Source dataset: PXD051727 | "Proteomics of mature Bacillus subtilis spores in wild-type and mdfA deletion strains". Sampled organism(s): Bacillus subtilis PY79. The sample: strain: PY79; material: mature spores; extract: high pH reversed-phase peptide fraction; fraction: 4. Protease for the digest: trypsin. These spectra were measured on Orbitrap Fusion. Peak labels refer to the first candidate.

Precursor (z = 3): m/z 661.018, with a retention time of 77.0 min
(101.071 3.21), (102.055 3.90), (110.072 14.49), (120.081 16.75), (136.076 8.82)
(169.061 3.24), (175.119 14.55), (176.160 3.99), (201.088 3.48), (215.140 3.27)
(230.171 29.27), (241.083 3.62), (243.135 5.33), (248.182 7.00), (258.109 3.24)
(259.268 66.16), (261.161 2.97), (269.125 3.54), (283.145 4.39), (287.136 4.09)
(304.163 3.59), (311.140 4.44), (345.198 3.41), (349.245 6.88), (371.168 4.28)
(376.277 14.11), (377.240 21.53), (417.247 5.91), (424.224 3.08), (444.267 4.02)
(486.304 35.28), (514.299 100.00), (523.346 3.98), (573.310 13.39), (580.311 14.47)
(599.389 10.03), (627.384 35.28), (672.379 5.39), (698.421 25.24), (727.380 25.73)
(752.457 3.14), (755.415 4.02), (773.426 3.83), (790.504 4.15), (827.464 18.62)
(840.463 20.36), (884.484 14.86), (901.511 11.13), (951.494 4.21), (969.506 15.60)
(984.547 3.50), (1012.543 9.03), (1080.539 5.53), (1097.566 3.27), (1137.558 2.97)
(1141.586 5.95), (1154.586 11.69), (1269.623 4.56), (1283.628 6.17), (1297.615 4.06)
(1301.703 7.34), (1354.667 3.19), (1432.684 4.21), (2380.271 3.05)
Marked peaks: {"175.119": "y1 +R", "304.163": "y2 +E", "417.247": "y3 +L", "580.311": "y4 +Y", "727.380": "y5 +F", "840.463": "y6 +L", "969.506": "y7 +E", "1097.566": "y8 +Q", "1154.586": "y9 +G", "1283.628": "y10 +E", "1354.667": "y11 +A", "377.240": "b1 +(+229.16)-F", "514.299": "b2 +H", "627.384": "b3 +L", "698.421": "b4 +A", "827.464": "b5 +E", "884.484": "b6 +G", "1012.543": "b7 +Q", "1141.586": "b8 +E", "287.136": "y2-NH3", "951.494": "y7-H2O", "1080.539": "y8-NH3", "1137.558": "y9-NH3", "349.245": "a1", "486.304": "a2", "599.389": "a3", "984.547": "a7", "201.088": "int(AE)", "215.140": "int(EL-CO)", "243.135": "int(EL)", "258.109": "int(QE)", "261.161": "int(LF)", "283.145": "int(FY-CO)", "311.140": "int(FY)", "424.224": "int(LFY)", "101.071": "imm(Q)", "102.055": "imm(E)", "110.072": "imm(H)", "120.081": "imm(F)", "136.076": "imm(Y)", "230.171": "cleaved tag"}
Top hit: (+229.16)-FHLAEGQELFYLER
Confidence in the match: confident, 99%
Next best: none close
Mods: a TMT 6/10/11-plex tag on the N-terminus; Matched intensity: 74%; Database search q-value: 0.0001; Taxon: Bacillus subtilis; Residues whose order the peaks leave open: none